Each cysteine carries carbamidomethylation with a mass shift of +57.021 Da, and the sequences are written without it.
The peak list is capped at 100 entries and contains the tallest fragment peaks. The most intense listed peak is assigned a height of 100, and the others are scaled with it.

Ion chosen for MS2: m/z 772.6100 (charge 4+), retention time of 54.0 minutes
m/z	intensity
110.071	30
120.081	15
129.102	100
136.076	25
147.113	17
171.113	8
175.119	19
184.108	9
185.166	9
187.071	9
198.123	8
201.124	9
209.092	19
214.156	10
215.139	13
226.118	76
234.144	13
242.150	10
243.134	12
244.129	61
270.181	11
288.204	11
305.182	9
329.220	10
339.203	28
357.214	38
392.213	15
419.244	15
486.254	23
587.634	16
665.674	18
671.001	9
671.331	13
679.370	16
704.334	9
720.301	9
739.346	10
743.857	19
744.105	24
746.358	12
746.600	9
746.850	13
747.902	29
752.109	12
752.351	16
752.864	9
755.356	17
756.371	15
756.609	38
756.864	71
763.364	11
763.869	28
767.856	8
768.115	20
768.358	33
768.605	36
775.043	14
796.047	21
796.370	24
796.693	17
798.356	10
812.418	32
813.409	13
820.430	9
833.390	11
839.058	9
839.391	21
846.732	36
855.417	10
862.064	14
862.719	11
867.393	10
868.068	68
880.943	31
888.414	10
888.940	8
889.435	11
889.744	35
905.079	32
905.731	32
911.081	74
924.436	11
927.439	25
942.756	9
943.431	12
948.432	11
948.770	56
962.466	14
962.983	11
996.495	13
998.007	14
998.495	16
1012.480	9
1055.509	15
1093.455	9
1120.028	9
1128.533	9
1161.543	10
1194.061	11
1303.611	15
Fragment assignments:
175.119  y1
419.244  y3
679.370  y11++
747.902  y12++
812.418  y13++
880.943  y14++
587.634  y14+++
962.466  y15++
998.007  y16++
665.674  y16+++
1055.509  y17++
1120.028  y18++
796.047  y19+++
839.058  y20+++
868.068  y21+++
911.081  y22+++
948.770  y23+++
743.857  y24++++
244.129  b2
357.214  b3
486.254  b4
1093.455  b9
226.118  b2-H2O
339.203  b3-H2O
329.220  a3
756.609  p-CH4SO++++
768.115  p-H2O++++
768.358  p-NH3++++
187.071  internal-DA
215.139  internal-LE-CO
243.134  internal-LE
110.071  H immonium
136.076  Y immonium
744.105  y24++++ iso1
756.864  p-CH4SO++++ iso1
768.605  p-NH3++++ iso1
839.391  y20+++ iso1
What it could be: {"DKLESEM(ox)EDAYHEHQANLLRQDLMR": "99%"}
Elemental formula: C128H203N39O46S2; Bond coverage: 16 of 24; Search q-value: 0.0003; Neutral mass: 3086.411 Da; Order not fixed by the main ion series: Q15-D22, L23-M24

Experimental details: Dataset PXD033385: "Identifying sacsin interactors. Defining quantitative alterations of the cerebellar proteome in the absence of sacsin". The study covers Homo sapiens and Mus musculus. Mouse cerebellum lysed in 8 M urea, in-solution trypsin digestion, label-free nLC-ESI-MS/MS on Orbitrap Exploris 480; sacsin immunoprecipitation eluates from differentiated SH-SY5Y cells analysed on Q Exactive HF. Recorded for this sample: strain: C57BL/6; material: cerebellum; genotype: wild type; extract: whole tissue lysate (8 M urea); method: Orbitrap Exploris 480. Proteins were digested with trypsin. Acquired with HCD fragmentation.